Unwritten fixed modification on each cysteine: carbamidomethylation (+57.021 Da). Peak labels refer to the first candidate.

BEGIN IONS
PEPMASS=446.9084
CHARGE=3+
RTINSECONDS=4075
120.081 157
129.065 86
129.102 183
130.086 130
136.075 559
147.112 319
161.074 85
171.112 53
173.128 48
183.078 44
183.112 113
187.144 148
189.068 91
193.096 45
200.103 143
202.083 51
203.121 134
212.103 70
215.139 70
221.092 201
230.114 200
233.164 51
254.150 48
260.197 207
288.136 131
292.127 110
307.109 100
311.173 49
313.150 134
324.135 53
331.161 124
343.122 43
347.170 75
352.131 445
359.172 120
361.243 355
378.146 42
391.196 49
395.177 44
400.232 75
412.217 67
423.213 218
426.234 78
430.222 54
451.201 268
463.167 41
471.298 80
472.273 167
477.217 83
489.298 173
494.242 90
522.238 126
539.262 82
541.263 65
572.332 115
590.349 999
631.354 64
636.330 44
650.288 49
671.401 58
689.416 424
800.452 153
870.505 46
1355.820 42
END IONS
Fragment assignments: 147.112 = y1 | 260.197 = y2 | 361.243 = y3 | 489.298 = y4 | 590.349 = y5 | 689.416 = y6 | 221.092 = b2 | 352.131 = b3 | 451.201 = b4 | 522.238 = b5 | 650.288 = b6 | 129.102 = y1-18 | 130.086 = y1-17 | 471.298 = y4-18 | 472.273 = y4-17 | 572.332 = y5-18 | 671.401 = y6-18 | 800.452 = y7-17 | 400.232 = y7-18^2 | 870.505 = y8-18 | 193.096 = a2 | 324.135 = a3 | 494.242 = a5 | 161.074 = int. GM-28 | 171.112 = int. VA | 187.144 = int. TL-28 | 189.068 = int. GM | 200.103 = int. AQ | 212.103 = int. TQ-18 | 215.139 = int. TL | 230.114 = int. TQ | 288.136 = int. GMV | 313.150 = int. TQT-18 | 331.161 = int. TQT | 359.172 = int. GMVA | 136.075 = immonium Y
What it could be:
  YGMVAQVTQTLK (secure)
PTMs: none
Chemical formula: C59H99N15O18S
Matched intensity: 76%
Backbone bonds with an ion: 10 of 11
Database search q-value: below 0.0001
From protein: Apolipoprotein B-100 (APOB, P04114)
Precursor neutral mass: 1337.703 Da

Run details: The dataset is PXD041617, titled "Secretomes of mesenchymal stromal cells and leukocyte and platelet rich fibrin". Taxon: Homo sapiens. The sample: material: L-PRF conditioned medium; extract: conditioned medium, 3 kDa ultrafiltration. Proteins were cut into peptides with trypsin. MS instrument: LTQ Orbitrap Elite | fragmentation: HCD.